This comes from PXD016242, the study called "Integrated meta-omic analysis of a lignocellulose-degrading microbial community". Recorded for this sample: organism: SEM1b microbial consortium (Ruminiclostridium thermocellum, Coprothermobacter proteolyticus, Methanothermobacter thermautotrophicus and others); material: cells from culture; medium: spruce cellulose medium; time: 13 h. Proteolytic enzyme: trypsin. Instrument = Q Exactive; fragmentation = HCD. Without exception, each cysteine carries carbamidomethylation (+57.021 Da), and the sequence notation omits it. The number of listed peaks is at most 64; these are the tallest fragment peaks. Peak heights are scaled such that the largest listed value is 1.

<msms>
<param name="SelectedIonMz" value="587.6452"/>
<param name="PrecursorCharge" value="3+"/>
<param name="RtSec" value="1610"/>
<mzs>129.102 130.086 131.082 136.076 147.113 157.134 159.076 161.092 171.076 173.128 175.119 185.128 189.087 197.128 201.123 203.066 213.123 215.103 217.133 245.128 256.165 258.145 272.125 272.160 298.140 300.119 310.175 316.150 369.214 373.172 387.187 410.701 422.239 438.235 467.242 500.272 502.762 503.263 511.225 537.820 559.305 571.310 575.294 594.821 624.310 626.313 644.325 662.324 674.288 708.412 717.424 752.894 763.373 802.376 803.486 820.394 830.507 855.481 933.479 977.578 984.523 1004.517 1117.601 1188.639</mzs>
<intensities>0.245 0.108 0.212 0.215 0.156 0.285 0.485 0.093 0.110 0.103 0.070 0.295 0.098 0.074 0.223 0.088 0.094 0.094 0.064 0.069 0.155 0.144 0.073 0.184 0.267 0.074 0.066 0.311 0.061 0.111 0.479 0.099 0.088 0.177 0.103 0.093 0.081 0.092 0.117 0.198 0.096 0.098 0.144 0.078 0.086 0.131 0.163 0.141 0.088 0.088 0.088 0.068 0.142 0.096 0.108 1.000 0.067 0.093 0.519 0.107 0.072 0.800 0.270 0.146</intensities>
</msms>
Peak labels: 147.113 y1; 310.175 y2; 438.235 y4; 575.294 y5; 662.324 y6; 763.373 y7; 820.394 y8; 410.701 y8²⁺; 933.479 y9; 467.242 y9²⁺; 1004.517 y10; 502.762 y10²⁺; 1117.601 y11; 559.305 y11²⁺; 1188.639 y12; 594.821 y12²⁺; 159.076 b2; 258.145 b3; 373.172 b4; 644.325 b7; 129.102 y1-H2O; 130.086 y1-NH3; 626.313 b7-H2O; 131.082 a2; 157.134 int. LA-CO; 161.092 int. TS-CO; 171.076 int. TS-H2O; 173.128 int. SL-CO; 185.128 int. LA; 189.087 int. TS; 201.123 int. SL; 203.066 int. DS; 215.103 int. VD; 256.165 int. AIA; 272.125 int. GVD; 272.160 int. SLA; 298.140 int. DSL-H2O; 316.150 int. DSL; 387.187 int. DSLA; 136.076 immonium Y; 503.263 y10²⁺ iso1
Likeliest peptide: TGVDSLAIAIGTSHGAYK (prob. 99%)
Modifications: none
Precursor error: +1.9 ppm
Matched intensity: 81%
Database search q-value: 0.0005
Precursor neutral mass: 1759.914 Da